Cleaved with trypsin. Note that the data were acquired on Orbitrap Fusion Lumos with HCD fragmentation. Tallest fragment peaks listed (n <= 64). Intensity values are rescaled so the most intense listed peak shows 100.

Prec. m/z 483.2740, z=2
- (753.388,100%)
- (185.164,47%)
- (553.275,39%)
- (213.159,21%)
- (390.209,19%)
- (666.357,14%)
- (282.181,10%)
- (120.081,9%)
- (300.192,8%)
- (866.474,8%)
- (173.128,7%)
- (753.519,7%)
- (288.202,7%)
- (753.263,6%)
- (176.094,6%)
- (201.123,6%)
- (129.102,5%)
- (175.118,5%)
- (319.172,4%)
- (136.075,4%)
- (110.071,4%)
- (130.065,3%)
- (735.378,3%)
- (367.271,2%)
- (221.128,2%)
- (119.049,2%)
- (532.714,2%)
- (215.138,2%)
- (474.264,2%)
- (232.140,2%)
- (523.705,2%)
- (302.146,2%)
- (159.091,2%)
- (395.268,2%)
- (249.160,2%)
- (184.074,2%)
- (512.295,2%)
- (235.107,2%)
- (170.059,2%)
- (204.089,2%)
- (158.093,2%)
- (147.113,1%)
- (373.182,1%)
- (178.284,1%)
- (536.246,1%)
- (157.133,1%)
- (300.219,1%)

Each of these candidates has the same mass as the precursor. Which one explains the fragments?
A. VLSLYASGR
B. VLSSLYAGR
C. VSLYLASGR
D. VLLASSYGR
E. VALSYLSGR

A

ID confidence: almost certain, 99%
Interpreted peaks: immonium Y = 136.075, y1-NH3 = 158.093, LS-CO internal = 173.128, y1 = 175.118, a2 = 185.164, LS internal = 201.123, b2 = 213.159, y2 = 232.140, YA internal = 235.107, b3-H2O = 282.181, b3 = 300.192, y3-NH3 = 302.146, y3 = 319.172, y4-NH3 = 373.182, y4 = 390.209, b4-H2O = 395.268, parent-H2O++ = 474.264, y5-NH3 = 536.246, y5 = 553.275, y6 = 666.357, y7-H2O = 735.378, y7 = 753.388, y8 = 866.474